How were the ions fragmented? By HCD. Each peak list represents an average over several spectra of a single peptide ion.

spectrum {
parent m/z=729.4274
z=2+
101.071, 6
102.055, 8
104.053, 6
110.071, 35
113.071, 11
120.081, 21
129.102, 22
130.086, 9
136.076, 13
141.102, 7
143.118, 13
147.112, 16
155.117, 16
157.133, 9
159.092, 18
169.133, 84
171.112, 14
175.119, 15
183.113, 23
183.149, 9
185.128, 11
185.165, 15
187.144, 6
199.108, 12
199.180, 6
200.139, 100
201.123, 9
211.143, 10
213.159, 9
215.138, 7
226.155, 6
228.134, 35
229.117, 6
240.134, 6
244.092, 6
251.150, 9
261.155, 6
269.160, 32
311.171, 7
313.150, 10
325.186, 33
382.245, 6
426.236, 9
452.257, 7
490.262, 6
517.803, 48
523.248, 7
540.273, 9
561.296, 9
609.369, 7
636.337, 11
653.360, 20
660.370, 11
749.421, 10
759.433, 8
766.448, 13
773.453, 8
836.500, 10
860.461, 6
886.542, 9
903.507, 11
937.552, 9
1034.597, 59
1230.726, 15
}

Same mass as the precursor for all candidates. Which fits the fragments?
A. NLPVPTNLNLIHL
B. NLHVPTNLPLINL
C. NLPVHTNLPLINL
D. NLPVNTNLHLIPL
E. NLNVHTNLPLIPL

Candidate A.

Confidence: almost certain
Peak annotations:
a2	200.139
y9	1034.597
y9^2+	517.803
immonium H	110.071
b2	228.134
b3	325.186
y2	269.160
PTNLNL internal	653.360
y11	1230.726
y7	836.500
PTN internal	313.150
PTNLN internal	540.273
PTNL internal	426.236
y8	937.552
y2-H2O	251.150
y5	609.369
y3	382.245